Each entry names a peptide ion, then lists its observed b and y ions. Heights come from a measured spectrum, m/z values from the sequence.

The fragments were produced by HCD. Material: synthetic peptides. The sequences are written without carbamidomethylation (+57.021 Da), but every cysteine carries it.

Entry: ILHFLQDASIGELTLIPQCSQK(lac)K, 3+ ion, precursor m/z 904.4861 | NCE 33
147.11:37 y1
227.18:14 b2
347.23:43 y2
364.23:59 b3
475.29:18 y3
511.30:32 b4
513.27:20 b9^2
562.32:40 y4
598.33:22 b11^2
624.39:59 b5
662.85:27 b12^2
719.39:73 b13^2
752.45:20 b6
769.91:36 b14^2
867.47:35 b7
938.51:92 b8
1025.54:100 b9
1138.63:45 b10
1195.65:58 b11
1324.69:96 b12
1437.77:28 b13

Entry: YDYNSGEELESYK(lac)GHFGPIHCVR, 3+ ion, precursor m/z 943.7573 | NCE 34
175.12:45 y1
274.19:16 y2
279.10:100 b2
442.16:9 b3
556.20:6 b4
590.30:18 y10^2
643.24:8 b5
838.44:48 y7
1094.02:16 y18^2
1179.58:50 y10

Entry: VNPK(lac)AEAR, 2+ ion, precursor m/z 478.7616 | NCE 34
175.12:15 y1
214.12:13 b2
246.16:19 y2
323.68:2 y5^2
372.21:68 y6^2
375.20:5 y3
429.23:1 y7^2
446.24:26 y4
582.32:1 b5
646.35:21 y5
743.40:100 y6
857.45:3 y7

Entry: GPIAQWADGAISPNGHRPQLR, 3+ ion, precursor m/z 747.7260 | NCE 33
155.08:43 b2
175.12:28 y1
268.17:26 b3
288.20:4 y2
339.20:19 b4
467.26:7 b5
513.31:11 y4
537.80:7 y9^2
581.32:11 y10^2
637.86:6 y11^2
653.34:3 b6
669.42:3 y5
673.38:3 y12^2
701.89:100 y13^2
759.40:38 y14^2
794.92:77 y15^2
887.96:99 y16^2
951.99:34 y17^2
987.51:61 y18^2
1044.05:14 y19^2

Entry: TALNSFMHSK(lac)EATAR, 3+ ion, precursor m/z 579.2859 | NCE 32
173.09:100 b2
175.12:41 y1
246.16:4 y2
286.18:10 b3
347.20:5 y3
400.22:10 b4
417.72:2 y7^2
418.24:8 y4
486.25:22 y8^2
487.25:6 b5
495.23:5 b9^2
547.28:12 y5
551.77:14 y9^2
625.30:15 y10^2
634.32:1 b6
659.81:16 b11^2
668.82:30 y11^2
725.84:47 y12^2
747.40:4 y6
782.38:50 y13^2
817.90:10 y14^2
834.43:36 y7
902.42:1 b8
971.49:25 y8
1102.53:15 y9
1450.67:1 y12

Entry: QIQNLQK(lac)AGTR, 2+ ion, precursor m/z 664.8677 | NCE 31
175.12:36 y1
242.15:38 b2
276.17:9 y2
333.19:51 y3
366.70:4 y6^2
370.21:9 b3
404.23:56 y4
484.25:6 b4
527.29:3 b9^2
544.30:3 y9^2
597.34:4 b5
600.84:1 y10^2
604.34:53 y5
725.39:1 b6
732.40:88 y6
845.48:38 y7
959.53:81 y8
1087.59:100 y9
1200.67:7 y10

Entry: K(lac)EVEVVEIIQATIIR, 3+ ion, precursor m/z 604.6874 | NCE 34
175.12:30 y1
288.20:10 y2
330.17:16 b2
401.29:11 y3
407.76:4 y7^2
429.23:21 b3
502.33:28 y4
558.28:23 b4
573.37:70 y5
657.35:32 b5
701.43:100 y6
756.41:17 b6
814.51:45 y7
885.46:39 b7
927.60:15 y8
998.54:9 b8
1056.64:8 y9

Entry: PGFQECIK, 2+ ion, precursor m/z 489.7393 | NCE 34
147.11:22 y1
155.08:41 b2
260.20:8 y2
302.15:11 b3
412.70:1 y6^2
420.23:25 y3
430.21:13 b4
549.27:22 y4
559.25:11 b5
677.33:19 y5
719.28:12 b6
824.40:27 y6
881.42:100 y7

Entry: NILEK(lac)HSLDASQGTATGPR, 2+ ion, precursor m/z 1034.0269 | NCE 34
175.12:14 y1
228.13:54 b2
272.17:5 y2
329.19:7 y3
341.22:23 b3
470.26:17 b4
501.28:5 y5
602.33:5 y6
659.35:14 y7
670.38:5 b5
699.34:21 y14^2
787.41:6 y8
799.40:16 y15^2
807.44:12 b6
874.44:14 y9
894.47:10 b7
920.46:8 y17^2
945.47:64 y10
1060.50:37 y11
1122.58:6 b9
1173.59:39 y12
1260.62:100 y13
1397.68:83 y14
1597.79:19 y15
1726.84:18 y16
1839.92:6 y17

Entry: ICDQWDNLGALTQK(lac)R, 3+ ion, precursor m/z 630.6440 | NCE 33
175.12:28 y1
359.22:5 y5^2
375.24:28 y2
503.29:31 y3
604.34:88 y4
717.43:41 y5
788.46:23 y6
845.48:100 y7
958.57:5 y8